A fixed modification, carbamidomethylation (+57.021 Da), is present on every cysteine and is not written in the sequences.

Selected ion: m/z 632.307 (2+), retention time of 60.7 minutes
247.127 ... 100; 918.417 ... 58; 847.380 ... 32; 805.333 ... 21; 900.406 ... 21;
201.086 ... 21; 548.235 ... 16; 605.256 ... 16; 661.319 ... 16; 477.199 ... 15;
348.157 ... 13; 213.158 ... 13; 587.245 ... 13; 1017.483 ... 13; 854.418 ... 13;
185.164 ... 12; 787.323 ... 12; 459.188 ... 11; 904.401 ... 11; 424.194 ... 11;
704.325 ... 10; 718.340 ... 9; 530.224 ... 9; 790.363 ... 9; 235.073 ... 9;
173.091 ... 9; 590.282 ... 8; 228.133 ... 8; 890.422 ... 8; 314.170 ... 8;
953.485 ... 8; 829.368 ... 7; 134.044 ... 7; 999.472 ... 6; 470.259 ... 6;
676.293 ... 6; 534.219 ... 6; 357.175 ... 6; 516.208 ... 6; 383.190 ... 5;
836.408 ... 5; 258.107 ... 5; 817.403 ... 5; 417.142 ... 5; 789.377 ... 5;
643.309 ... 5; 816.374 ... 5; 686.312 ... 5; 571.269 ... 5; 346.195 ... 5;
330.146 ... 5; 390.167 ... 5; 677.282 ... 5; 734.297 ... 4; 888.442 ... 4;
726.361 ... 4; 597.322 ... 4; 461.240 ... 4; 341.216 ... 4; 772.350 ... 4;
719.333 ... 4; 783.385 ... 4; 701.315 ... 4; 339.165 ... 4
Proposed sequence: AEISM(ox)LEGAVLD
Posterior probability: 99%
Mods: oxidation on M5 | Calculated monoisotopic mass: 1262.6064 Da | Explained intensity: 70% | Bonds covered: 9 of 11 | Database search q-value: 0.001 | Protein match: Glutathione S-transferase class-mu 26 kDa isozyme (P08515) | Protein's organism: Schistosoma japonicum | Order taken from the database: A1-E2, S4-M5
Fragment assignments: y(1) (134.044); y(2) (247.127); y(3) (346.195); b(2) (201.086); b(3) (314.170); b(5) (548.235); b(6) (661.319); b(7) (790.363); b(8) (847.380); b(9) (918.417); b(10) (1017.483); b(4)-18 (383.190); b(5)-18 (530.224); b(6)-64 (597.322); b(6)-18 (643.309); b(7)-64 (726.361); b(7)-18 (772.350); b(8)-64 (783.385); b(8)-18 (829.368); b(9)-64 (854.418); b(9)-18 (900.406); b(10)-64 (953.485); b(10)-18 (999.472); a(2) (173.091); a(9) (890.422); int(VL-28) (185.164); int(VL) (213.158); int(GAV) (228.133); int(SM(ox)) (235.073); int(EGA) (258.107); int(ISM(ox)-18) (330.146); int(GAVL) (341.216); int(ISM(ox)) (348.157); int(EGAV) (357.175); int(M(ox)LE) (390.167); int(ISM(ox)L) (461.240); int(EISM(ox)) (477.199)

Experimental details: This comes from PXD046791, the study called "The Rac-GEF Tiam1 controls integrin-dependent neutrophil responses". Material from Mus musculus was analysed. Proteolysis was carried out with trypsin. The fragmentation method was HCD, and the measurements were made on Orbitrap Fusion Lumos.